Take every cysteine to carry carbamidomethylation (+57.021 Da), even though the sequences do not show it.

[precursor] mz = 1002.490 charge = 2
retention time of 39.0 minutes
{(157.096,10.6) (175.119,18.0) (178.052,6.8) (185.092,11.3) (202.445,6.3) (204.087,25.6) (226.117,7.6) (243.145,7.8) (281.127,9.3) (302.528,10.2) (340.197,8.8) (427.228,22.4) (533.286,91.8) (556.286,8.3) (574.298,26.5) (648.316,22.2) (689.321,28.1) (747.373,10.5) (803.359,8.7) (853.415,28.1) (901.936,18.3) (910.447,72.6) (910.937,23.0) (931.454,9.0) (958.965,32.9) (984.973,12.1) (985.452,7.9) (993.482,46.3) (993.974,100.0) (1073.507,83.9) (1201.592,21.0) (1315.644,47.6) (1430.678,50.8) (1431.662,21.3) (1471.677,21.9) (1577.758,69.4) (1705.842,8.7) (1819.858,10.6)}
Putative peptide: SPNKFDNKYYVDLMNR
Match confidence: high
Formula: C89H134N24O27S; Monoisotopic mass: 2002.9571 Da; Bonds covered: 13 of 15; Precursor neutral mass: 2002.965 Da
Identified fragments: a2 at 157.096, y1 at 175.119, b2 at 185.092, int NK at 243.145, b3-18 at 281.127, int PNK at 340.197, b4 at 427.228, y4 at 533.286, b5-18 at 556.286, b5 at 574.298, y5 at 648.316, b6 at 689.321, y6 at 747.373, b7 at 803.359, y13^2 at 853.415, y14-17^2 at 901.936, y7 at 910.447, b8 at 931.454, y15^2 at 958.965, parent-18^2 at 993.482, parent-17^2 at 993.974, y8 at 1073.507, y9 at 1201.592, y10 at 1315.644, y11 at 1430.678, b12 at 1471.677, y12 at 1577.758, y13 at 1705.842, y14 at 1819.858

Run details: The proteins had been digested by trypsin. The mass spectrometer was Q Exactive HF.